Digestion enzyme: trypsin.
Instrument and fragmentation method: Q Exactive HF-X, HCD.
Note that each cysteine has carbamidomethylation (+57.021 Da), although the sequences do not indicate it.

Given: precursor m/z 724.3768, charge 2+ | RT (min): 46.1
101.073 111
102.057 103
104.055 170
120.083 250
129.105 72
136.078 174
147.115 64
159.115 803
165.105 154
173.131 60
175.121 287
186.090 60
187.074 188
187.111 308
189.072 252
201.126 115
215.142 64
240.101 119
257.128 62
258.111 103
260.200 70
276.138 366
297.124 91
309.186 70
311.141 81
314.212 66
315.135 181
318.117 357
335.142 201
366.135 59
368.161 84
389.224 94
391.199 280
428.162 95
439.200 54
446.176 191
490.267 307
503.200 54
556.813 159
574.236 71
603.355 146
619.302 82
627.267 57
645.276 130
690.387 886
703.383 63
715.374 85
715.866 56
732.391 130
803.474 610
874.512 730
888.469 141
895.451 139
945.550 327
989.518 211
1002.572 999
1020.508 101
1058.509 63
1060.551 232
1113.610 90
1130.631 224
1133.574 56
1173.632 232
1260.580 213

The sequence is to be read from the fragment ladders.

The precursor appears at m/z 724.3768 with charge 2+; its neutral mass is 1446.739 Da.

y series, reading in from the C-terminus, initial value water plus a proton (19.018):
y1 175.121: +156.103 = R
y3 391.199: +216.078 = maybe D + T, or E + S; order not shown
y4 490.267: +99.068 = V
y5 603.355: +113.088 = L/I
y6 690.387: +87.032 = S
y7 803.474: +113.087 = L/I
y8 874.512: +71.038 = A
y9 945.550: +71.038 = A
y10 1002.572: +57.022 = G
y11 1130.631: +128.059 = Q
Difference between MH+ and the last y ion: 317.12 = maybe M + W; order not shown

Series: b; read from: N-terminus; start: a proton (1.007):
b2 189.072: +188.065 = maybe G + M, or S + T; order not shown
b3 318.117: +129.045 = E
b4 446.176: +128.059 = Q
b5 503.200: +57.024 = G
b6 574.236: +71.036 = A
b7 645.276: +71.040 = A

Partial sequence: [188.065]EQGAALSLV[216.078]R. Any L could be I.

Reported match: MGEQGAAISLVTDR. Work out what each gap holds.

MG weighs 188.062, for the gap of 188.065.
TD weighs 216.075, for the gap of 216.078.
Calculated mass 1446.714 Da; observed 1446.739 Da.

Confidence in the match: 0.99
What each peak is: y1 = 175.121; y3 = 391.199; y4 = 490.267; y5 = 603.355; y6 = 690.387; y7 = 803.474; y8 = 874.512; y9 = 945.550; y10 = 1002.572; y11 = 1130.631; b2 = 189.072; b3 = 318.117; b4 = 446.176; b5 = 503.200; b6 = 574.236; b7 = 645.276; y11-NH3 = 1113.610; y11-H2O(2+) = 556.813; b4-H2O = 428.162; b7-H2O = 627.267; p-H2O(2+) = 715.374; p-NH3(2+) = 715.866; int. IS-CO = 173.131; int. QG = 186.090; int. GE = 187.074; int. IS = 201.126; int. EQ-H2O = 240.101; int. QGA = 257.128; int. EQ = 258.111; int. GEQ-H2O = 297.124; int. ISL = 314.212; int. GEQ = 315.135; imm(Q) = 101.073; imm(E) = 102.057; imm(M) = 104.055
Another precursor seems to contribute: SVSDYYLEDDIK, 2+, precursor 723.85. Ions: y1 = 147.115; b2 = 187.111; y2 = 260.200; y5 = 619.302; y6 = 732.391; y7 = 895.451; y10 = 1260.580